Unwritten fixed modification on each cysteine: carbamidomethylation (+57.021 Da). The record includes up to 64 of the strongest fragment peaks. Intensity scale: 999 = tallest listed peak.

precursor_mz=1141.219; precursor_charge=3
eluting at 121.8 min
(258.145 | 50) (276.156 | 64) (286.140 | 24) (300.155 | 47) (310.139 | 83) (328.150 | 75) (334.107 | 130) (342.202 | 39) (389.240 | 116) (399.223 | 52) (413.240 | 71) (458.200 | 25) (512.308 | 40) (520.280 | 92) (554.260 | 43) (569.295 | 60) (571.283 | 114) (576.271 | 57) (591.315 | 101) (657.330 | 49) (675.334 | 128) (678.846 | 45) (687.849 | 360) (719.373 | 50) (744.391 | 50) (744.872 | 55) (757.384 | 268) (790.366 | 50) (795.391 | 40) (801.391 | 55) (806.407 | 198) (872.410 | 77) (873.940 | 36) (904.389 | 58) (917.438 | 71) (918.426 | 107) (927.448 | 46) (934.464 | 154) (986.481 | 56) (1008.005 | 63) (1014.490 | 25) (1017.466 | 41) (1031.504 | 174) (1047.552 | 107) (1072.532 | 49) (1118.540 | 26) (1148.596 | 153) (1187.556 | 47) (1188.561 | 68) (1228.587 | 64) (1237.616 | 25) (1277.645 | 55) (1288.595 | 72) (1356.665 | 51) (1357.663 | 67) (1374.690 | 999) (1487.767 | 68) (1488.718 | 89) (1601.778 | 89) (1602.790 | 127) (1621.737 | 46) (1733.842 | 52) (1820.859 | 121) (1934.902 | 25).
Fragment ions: 276.156: y2 +EK, 389.240: y3 +L, 520.280: y4 +M, 591.315: y5 +A, 719.373: y6 +Q, 806.407: y7 +S, 934.464: y8 +Q, 1047.552: y9 +L, 1148.596: y10 +T, 1277.645: y11 +E, 1374.690: y12 +P, 687.849: y12^2, 1487.767: y13 +L, 744.391: y13^2, 1602.790: y14 +D, 1733.842: y15 +M, 1820.859: y16 +S, 576.271: b5, 675.334: b6 +V, 790.366: b7 +D, 918.426: b8 +Q, 1031.504: b9 +L, 1118.540: b10 +S, 1488.718: b13 +QQN, 1601.778: b14 +I, 1934.902: b17 +SMD, 258.145: y2-18, 917.438: y8-17, 1357.663: y12-17, 678.846: y12-18^2, 1187.556: y21-17^2, 657.330: b6-18, 1014.490: b9-17, 1228.587: b11-18, 310.139: internal PET-18, 328.150: internal PET, 334.107: internal SMD, 458.200: internal SQQN, 569.295: internal PETLQ
Putative peptide: AFLDEVDQLSQQNISMDLPETLQSQAMLEK (very high, 99%)
Modified residues: none | Molecular formula: C146H237N37O53S2 | Calculated monoisotopic mass: 3420.6429 Da | Cleavages seen: 22 of 29 | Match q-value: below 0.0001 | Taxon: Escherichia coli

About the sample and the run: Species in the dataset: Escherichia coli and Bacillus subtilis subsp. subtilis 6051-HGW. Recorded for this sample: strain: K12; material: cells; medium: M9 minimal medium with glucose; treatment: glucose-2-13C labeling; dose: 0% 13C2 glucose (natural abundance). The proteins underwent trypsin digestion. Precursors were fragmented using HCD; instrument: Q Exactive Plus.